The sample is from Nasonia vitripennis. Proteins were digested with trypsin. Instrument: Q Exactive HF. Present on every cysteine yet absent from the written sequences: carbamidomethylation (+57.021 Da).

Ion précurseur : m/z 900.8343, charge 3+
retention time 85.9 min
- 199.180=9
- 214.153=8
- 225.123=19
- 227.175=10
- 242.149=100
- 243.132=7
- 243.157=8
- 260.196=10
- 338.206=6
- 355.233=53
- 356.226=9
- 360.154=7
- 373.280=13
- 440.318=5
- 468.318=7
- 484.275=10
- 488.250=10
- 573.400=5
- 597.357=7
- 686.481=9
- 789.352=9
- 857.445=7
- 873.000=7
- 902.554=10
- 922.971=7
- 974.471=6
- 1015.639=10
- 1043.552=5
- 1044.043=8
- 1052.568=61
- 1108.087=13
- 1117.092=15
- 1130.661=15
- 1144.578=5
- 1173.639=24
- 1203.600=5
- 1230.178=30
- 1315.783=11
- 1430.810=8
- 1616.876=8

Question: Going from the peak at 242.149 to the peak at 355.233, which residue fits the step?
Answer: They sit 113.084 apart, and that matches leucine or isoleucine (L/I) (residue mass 113.084).

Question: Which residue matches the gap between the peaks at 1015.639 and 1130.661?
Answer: The peaks are 115.022 apart, matching aspartate (D) with residue mass 115.027.

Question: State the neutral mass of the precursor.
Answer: It comes to 2699.481 Da, via (m/z − 1.00728) × 3.

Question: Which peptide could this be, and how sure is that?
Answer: LQLLEPFDKWDGKDLTDLTVLIK
Reliability: very strong, 99%
Next best: n/a

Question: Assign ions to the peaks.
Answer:
m/z 260.196: y2
m/z 373.280: y3
m/z 573.400: y5
m/z 686.481: y6
m/z 902.554: y8
m/z 1015.639: y9
m/z 1130.661: y10
m/z 1315.783: y12
m/z 1430.810: y13
m/z 1616.876: y14
m/z 873.000: y15^2
m/z 1052.568: y18^2
m/z 1117.092: y19^2
m/z 1173.639: y20^2
m/z 1230.178: y21^2
m/z 242.149: b2
m/z 355.233: b3
m/z 468.318: b4
m/z 597.357: b5
m/z 1043.552: y18-18^2
m/z 1044.043: y18-17^2
m/z 1108.087: y19-18^2
m/z 225.123: b2-17
m/z 338.206: b3-17
m/z 214.153: a2
m/z 199.180: int. LL-28
m/z 227.175: int. LL
m/z 243.132: int. LE
m/z 360.154: int. PFD
m/z 484.275: int. QLLE
m/z 488.250: int. PFDK
m/z 789.352: int. PFDKWD